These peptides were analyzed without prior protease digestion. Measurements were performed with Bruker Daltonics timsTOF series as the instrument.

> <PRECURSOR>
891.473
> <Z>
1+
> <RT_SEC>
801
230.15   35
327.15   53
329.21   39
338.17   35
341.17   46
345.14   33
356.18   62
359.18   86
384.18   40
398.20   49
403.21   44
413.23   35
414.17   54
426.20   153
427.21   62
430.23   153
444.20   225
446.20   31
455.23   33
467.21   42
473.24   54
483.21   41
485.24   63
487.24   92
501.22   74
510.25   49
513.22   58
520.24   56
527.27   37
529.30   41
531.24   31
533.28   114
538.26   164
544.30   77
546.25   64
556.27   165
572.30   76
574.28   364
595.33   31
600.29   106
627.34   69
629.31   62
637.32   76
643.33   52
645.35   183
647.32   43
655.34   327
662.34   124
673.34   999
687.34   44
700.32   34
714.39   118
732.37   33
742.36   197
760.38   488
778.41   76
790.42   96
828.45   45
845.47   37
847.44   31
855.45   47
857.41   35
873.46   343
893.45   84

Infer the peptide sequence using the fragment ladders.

The neutral mass is 890.466 Da for the 1+ precursor at m/z 891.473.

Stepping through the y ions from the C-terminus, beginning from water plus a proton (19.018):
y? 533.28: +514.26 = an unassigned stretch
y? 662.34: +129.06 = E
y? 790.42: +128.08 = K
Step from the last y ion to MH+: 101.05 = T

The b ladder begins at 1.007 (a proton) and is read from the N-terminus:
b2 230.15: +229.14 = a gap that may be K + T (this step gives no order)
b3 359.18: +129.03 = E
b4 430.23: +71.05 = A
b5 487.24: +57.01 = G
b6 574.28: +87.04 = S
b7 673.34: +99.06 = V
b8 760.38: +87.04 = S
Step from the final b ion to the whole peptide (MH+ - H2O): 113.08 = L/I

Matched peptide: TKEAGSVSL. Calculated mass: 890.471 Da. The ladders do not distinguish L from I.

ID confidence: firm
What each peak is: 230.15 is b2, 359.18 is b3, 430.23 is b4, 487.24 is b5, 533.28 is y6, 556.27 is b6-H2O, 574.28 is b6, 645.35 is a7, 655.34 is b7-H2O, 662.34 is y7, 673.34 is b7, 732.37 is a8, 742.36 is b8-H2O, 760.38 is b8, 790.42 is y8, 873.46 is precursor-H2O